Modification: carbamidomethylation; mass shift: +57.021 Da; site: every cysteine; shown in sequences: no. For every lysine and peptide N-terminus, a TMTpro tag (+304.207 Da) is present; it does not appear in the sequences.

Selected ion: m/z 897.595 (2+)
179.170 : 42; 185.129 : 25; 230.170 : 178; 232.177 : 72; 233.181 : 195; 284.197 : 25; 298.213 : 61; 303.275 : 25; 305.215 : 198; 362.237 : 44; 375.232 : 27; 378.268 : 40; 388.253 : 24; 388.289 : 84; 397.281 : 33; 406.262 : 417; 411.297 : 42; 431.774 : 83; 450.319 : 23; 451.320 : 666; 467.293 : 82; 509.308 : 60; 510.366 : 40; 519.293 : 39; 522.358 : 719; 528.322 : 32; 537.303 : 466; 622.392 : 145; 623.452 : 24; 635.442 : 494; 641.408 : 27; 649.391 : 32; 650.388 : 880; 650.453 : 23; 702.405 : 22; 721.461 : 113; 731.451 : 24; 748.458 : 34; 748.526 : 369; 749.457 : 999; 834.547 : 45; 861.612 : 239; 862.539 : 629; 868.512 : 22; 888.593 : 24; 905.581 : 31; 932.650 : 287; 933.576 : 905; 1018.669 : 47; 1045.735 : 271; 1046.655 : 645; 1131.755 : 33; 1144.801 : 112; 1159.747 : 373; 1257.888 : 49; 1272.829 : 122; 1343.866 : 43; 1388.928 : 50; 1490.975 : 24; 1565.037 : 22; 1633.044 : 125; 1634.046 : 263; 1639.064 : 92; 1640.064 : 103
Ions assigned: 451.320 = y1 +K, 522.358 = y2 +A, 635.442 = y3 +L, 748.526 = y4 +L, 861.612 = y5 +L, 932.650 = y6 +A, 1045.735 = y7 +L, 1144.801 = y8 +V, 1257.888 = y9 +L, 1388.928 = y10 +M, 406.262 = b1 +T, 537.303 = b2 +M, 650.388 = b3 +L, 749.457 = b4 +V, 862.539 = b5 +L, 933.576 = b6 +A, 1046.655 = b7 +L, 1159.747 = b8 +L, 1272.829 = b9 +L, 1343.866 = b10 +A, 519.293 = b2-H2O, 731.451 = b4-H2O, 378.268 = a1, 509.308 = a2, 622.392 = a3, 721.461 = a4, 834.547 = a5, 905.581 = a6, 1018.669 = a7, 1131.755 = a8, 888.593 = p-H2O++, 185.129 = LA internal, 284.197 = VLA internal, 298.213 = LAL internal, 397.281 = LVLA internal, 411.297 = LALL internal, 305.215 = cleaved tag
Rank 1: TMLVLALLLAK
Assignment confidence: almost certain, 99%
PTMs: only the fixed ones
Formula: C72[13C]14H154N14[15N]4O19S
From protein: BH3-interacting domain death agonist (BID, P55957)
Organism: Homo sapiens
Measured neutral mass: 1793.175 Da
Order taken from the database: none

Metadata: Sample species: Homo sapiens. Sample conditions: material: cells; health: childhood B cell precursor acute lymphoblastic leukemia; extract: soluble protein after heat treatment; fraction: 56. For digestion, trypsin was used. The fragmentation method was HCD, and the measurements were made on Q Exactive HF.